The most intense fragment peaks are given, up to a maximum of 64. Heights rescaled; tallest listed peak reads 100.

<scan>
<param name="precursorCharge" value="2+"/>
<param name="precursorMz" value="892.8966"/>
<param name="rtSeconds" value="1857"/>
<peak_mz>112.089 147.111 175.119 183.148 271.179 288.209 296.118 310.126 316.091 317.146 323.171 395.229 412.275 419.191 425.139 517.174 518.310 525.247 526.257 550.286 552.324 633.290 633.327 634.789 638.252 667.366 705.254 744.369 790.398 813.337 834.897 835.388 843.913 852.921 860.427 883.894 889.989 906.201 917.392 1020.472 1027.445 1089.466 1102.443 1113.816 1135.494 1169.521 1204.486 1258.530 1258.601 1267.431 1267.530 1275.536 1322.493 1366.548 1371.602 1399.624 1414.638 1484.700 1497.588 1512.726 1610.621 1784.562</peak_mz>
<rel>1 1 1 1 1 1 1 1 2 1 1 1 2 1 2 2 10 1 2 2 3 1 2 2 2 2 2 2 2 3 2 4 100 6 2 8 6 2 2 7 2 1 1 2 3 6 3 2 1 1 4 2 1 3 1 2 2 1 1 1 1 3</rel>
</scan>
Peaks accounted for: y1 +R 175.119 | y4 +VML 518.310 | y5 +D 633.327 | y8 +EEE 1020.472 | y9 +D 1135.494 | b12 1366.548 | b13 +M 1497.588 | y2-NH3 271.179 | y6-H2O 744.369 | y11-H3PO4 1275.536 | y13-NH3++ 813.337 | b6-H3PO4 552.324 | b11-H3PO4 1169.521 | b12-H3PO4++ 634.789 | b13-H3PO4 1399.624 | b14-H3PO4 1512.726 | precursor-H3PO4++ 843.913 | precursor-H2O++ 883.894
First choice: AALRAS[+79.9663]DEEEDVMLR
ID confidence: 99%
Modified residues: phosphorylation on S6
Theoretical neutral mass: 1783.7812 Da
Mass error: -1.4 ppm
Explained intensity: 65%
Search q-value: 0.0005
Measured neutral mass: 1783.779 Da
Residues whose order the peaks leave open: A1-S6

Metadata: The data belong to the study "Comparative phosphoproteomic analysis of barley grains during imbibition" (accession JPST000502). Conditions of this sample: organism: Hordeum vulgare; strain: Golden Promise; material: embryo; extract: phosphopeptide enrichment (HAMMOC, titania). The enzyme used for digestion was trypsin. Which instrument? TripleTOF 5600.